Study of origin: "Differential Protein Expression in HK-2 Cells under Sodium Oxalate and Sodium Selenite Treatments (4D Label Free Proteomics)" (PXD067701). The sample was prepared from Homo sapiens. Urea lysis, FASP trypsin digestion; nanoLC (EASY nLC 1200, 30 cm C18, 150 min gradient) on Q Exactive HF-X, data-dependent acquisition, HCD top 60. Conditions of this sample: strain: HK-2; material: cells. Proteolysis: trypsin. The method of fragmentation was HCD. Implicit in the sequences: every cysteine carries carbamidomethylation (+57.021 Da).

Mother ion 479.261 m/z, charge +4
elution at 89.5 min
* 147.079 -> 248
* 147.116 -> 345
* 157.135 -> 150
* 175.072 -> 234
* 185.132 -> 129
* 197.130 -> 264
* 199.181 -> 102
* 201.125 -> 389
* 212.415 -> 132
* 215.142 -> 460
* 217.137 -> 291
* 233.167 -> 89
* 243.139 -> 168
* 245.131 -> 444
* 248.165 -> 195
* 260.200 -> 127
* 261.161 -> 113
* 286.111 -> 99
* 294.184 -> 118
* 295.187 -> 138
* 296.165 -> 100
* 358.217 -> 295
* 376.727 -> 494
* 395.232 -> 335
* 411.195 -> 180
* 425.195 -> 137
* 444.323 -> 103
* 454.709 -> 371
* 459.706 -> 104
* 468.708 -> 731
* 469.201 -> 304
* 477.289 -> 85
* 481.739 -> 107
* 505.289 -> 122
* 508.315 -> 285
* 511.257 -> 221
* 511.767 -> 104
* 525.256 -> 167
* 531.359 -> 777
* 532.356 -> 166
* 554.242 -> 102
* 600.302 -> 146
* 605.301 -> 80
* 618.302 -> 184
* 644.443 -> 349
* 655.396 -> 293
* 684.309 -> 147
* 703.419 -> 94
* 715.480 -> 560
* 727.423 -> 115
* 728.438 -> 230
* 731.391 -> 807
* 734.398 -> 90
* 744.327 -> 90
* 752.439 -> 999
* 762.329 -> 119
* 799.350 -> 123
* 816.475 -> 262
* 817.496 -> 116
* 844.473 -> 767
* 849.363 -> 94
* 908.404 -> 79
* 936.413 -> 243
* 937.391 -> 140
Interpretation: SSEAMHVGHLIPFIFTK (99%)
Modified residues: none
Molecular formula: C89H136N22O23S
Matched intensity: 34%
Bond coverage: 10 of 16
Taxon: Homo sapiens
Observed mass: 1913.015 Da
Peptide ends: one end was not made by the enzyme
Peak annotations: 147.12: y1 | 248.17: y2 | 395.23: y3 | 508.32: y4 | 655.40: y5 | 752.44: y6 | 376.73: y6^2+ | 175.07: b2 | 799.35: b8 | 936.41: b9 | 468.71: b9^2+ | 525.26: b10^2+ | 286.11: b3-H2O | 459.71: b9-H2O^2+ | 147.08: a2 | 358.22: internal IPF | 505.29: internal PFIF